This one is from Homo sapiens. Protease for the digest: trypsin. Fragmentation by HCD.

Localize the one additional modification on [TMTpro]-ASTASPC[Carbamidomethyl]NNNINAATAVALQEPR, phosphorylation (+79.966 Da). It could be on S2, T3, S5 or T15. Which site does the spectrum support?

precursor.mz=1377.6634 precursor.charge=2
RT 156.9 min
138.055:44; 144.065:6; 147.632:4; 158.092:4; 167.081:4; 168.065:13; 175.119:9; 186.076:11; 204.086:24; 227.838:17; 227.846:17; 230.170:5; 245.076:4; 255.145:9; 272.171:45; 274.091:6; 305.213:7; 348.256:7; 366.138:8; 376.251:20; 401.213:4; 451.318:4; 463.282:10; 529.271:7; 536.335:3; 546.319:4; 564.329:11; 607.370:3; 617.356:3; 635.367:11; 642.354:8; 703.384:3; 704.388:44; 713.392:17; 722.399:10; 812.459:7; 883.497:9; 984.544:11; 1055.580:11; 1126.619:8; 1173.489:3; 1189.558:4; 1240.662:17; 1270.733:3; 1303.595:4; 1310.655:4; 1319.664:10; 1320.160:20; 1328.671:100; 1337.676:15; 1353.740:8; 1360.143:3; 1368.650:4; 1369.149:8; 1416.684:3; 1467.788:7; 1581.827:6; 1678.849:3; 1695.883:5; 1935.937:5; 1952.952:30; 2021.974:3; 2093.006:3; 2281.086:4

There is a fit between b3 at 564.329 and b4 at 635.367 and S5, and none between b3 at 564.329 and b4 at 635.367 and T3. Modification at S5 explains b2 at 463.282, b3 at 564.329 and b4 at 635.367; modification at S2 does not. The evidence from y9 at 984.544, y12 at 1240.662 and y18 at 1952.952 fits S5 and not T15. The modification is located at S5, i.e. [TMTpro]-ASTAS[Phospho]PC[Carbamidomethyl]NNNINAATAVALQEPR.

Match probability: 0.99
Fragment matches:
158.09  y1-NH3
175.12  y1
255.15  y2-NH3
272.17  y2
305.21  intact tag
348.26  a1
376.25  b1
401.21  y3
463.28  b2
529.27  y4
536.34  a3
546.32  b3-H2O
564.33  b3
607.37  a4
617.36  b4-H2O
635.37  b4
642.35  y5
704.39  b5-H3PO4
713.39  y6
812.46  y7
883.50  y8
984.54  y9
1055.58  y10
1126.62  y11
1173.49  b8
1189.56  b9-H3PO4
1240.66  y12
1303.60  b10-H3PO4
1328.67  parent-H3PO4++
1353.74  y13
1368.65  parent-H2O++
1369.15  parent-NH3++
1416.68  b11-H3PO4
1467.79  y14
1581.83  y15
1678.85  y16-NH3
1695.88  y16
1935.94  y18-NH3
1952.95  y18
2021.97  y19-H3PO4
2093.01  y20-H3PO4
2281.09  y22-H3PO4